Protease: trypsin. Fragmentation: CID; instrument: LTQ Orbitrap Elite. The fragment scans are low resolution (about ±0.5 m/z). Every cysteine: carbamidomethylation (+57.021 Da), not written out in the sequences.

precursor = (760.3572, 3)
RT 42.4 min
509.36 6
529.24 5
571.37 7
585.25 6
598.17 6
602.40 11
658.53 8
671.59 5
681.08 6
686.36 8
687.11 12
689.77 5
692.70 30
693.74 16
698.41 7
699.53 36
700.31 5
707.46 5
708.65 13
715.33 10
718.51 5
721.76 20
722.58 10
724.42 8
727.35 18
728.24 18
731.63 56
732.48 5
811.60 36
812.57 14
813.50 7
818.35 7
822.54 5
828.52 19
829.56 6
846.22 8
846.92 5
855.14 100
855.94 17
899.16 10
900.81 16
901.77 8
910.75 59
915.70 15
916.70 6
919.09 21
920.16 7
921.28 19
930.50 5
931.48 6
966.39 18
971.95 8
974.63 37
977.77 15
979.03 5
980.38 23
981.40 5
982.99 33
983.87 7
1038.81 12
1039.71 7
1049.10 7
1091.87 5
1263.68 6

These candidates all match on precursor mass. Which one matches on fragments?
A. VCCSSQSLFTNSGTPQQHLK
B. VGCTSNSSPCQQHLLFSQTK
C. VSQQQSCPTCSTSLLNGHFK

(C)
Matches among the b and y ions: 2 for A, 2 for B and 13 for C.

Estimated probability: 0.99
Identified fragments:
m/z 571.37: b5
m/z 602.40: y5
m/z 658.53: b6
m/z 715.33: y6
m/z 731.63: y13++
m/z 811.60: y14++
m/z 818.35: b7
m/z 828.52: y7
m/z 829.56: y7 isotope
m/z 855.14: y15++
m/z 915.70: y8
m/z 916.70: y8 isotope
m/z 919.09: y16++
m/z 982.99: y17++